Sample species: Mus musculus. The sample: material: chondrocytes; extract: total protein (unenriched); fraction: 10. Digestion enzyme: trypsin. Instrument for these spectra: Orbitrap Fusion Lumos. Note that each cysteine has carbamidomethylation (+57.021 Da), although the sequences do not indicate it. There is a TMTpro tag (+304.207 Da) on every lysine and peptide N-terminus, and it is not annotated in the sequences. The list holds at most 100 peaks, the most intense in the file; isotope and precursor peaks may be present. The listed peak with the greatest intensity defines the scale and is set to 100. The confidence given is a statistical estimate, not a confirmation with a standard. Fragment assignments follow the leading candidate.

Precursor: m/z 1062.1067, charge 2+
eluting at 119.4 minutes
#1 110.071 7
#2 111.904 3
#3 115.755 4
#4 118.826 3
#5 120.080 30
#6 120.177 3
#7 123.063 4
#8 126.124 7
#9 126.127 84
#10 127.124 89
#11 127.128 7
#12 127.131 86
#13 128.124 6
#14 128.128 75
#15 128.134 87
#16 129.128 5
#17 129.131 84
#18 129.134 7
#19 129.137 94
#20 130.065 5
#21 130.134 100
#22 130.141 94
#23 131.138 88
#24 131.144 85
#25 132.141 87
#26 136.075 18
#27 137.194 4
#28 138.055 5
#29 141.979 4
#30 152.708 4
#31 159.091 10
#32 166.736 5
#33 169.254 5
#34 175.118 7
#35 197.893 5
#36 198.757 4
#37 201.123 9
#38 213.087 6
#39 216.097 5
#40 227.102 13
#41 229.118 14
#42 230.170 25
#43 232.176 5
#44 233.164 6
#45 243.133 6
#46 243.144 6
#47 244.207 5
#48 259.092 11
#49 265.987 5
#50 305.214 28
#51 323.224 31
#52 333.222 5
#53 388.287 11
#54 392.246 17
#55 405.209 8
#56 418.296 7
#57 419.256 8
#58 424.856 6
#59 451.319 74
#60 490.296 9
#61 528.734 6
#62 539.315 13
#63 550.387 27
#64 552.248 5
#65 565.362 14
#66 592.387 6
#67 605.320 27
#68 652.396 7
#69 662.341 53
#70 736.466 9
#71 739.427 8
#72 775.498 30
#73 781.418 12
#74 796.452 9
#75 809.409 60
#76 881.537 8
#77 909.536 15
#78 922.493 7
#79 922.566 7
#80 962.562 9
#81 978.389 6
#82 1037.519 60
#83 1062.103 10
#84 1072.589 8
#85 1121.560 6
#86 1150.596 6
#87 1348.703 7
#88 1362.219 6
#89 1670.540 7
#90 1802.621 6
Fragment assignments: 130.134 = reporter, 129.137 = reporter, 130.141 = reporter, 127.124 = reporter, 131.138 = reporter, 128.134 = reporter, 132.141 = reporter, 127.131 = reporter, 131.144 = reporter, 129.131 = reporter, 126.127 = reporter, 128.128 = reporter, 451.319 = y1, 120.080 = imm(F), 775.498 = y4, 305.214 = tag ion, 136.075 = imm(Y), 392.246 = b1, 909.536 = b6, 565.362 = y2, 539.315 = b2, 1062.103 = p^2, 796.452 = b5, 1072.589 = b7, 739.427 = b4, 881.537 = a6, 126.124 = reporter, 127.128 = reporter, 1348.703 = b9, 652.396 = b3, 922.566 = y5, 129.134 = reporter, 128.124 = reporter, 129.128 = reporter
Peptide: SFLSGLYEFPLNK
Reliability: high
Other contenders: none
PTMs: only the fixed ones
Monoisotopic mass: 2122.1960 Da
Intensity explained: 70%
Cleavages seen: 11 of 12
Protein match: tRNA (adenine(58)-N(1))-methyltransferase non-catalytic subunit TRM6 (Trmt6, Q8CE96)
Protein positions: 250-262
Measured neutral mass: 2122.199 Da
Stretches of unproven order: P10-L11